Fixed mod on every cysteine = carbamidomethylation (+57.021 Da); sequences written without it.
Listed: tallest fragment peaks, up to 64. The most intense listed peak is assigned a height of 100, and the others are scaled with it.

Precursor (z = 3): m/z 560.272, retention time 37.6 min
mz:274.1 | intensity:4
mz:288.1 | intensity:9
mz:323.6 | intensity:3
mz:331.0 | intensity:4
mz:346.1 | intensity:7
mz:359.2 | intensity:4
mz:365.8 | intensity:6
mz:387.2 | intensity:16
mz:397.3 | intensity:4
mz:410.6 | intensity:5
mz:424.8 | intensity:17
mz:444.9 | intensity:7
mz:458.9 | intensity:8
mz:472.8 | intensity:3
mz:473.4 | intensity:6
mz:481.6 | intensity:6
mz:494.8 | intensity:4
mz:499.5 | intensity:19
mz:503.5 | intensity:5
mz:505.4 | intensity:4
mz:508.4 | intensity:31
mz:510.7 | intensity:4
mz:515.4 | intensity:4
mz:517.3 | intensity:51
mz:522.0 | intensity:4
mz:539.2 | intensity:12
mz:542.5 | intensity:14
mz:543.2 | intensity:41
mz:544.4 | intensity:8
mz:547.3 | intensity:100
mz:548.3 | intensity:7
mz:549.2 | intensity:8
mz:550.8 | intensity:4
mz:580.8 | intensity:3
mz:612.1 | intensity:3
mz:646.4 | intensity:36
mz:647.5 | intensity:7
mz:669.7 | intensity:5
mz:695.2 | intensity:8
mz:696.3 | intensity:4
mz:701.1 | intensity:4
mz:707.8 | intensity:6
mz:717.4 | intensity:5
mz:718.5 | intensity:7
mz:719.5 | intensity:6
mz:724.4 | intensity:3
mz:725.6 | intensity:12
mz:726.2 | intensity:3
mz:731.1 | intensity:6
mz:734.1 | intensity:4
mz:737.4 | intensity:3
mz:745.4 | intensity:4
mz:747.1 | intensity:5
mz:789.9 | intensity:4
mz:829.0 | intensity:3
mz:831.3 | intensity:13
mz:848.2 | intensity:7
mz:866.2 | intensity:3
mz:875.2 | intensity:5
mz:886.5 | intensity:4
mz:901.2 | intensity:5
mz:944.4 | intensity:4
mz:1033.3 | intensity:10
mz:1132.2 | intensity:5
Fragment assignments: y2 at 288.1; y3 at 387.2; y4 at 547.3; y5 at 646.4; y6 at 717.4; y7 at 831.3; b7 at 848.2; b7²⁺ at 424.8; b8²⁺ at 481.6; b9 at 1033.3; b9²⁺ at 517.3; b9-H2O²⁺ at 508.4; y4 M+1 at 548.3; y5 M+1 at 647.5
Ranking:
* CEDKSVENAVCVLR (secure)
Mods: only the fixed ones
Calculated mass: 1677.7814 Da
Bond coverage: 6 of 13
Protein: Plakophilin-3 (PKP3, Q9Y446)
Protein's organism: Homo sapiens
Neutral mass: 1677.794 Da

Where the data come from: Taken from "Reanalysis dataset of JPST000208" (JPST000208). The sample material stems from Homo sapiens. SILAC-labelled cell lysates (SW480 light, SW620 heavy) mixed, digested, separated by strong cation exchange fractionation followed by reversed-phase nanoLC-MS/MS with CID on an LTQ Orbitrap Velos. The enzyme used for digestion was trypsin. Instrument of acquisition: LTQ Orbitrap Velos. Fragment tolerance: 0.5 m/z.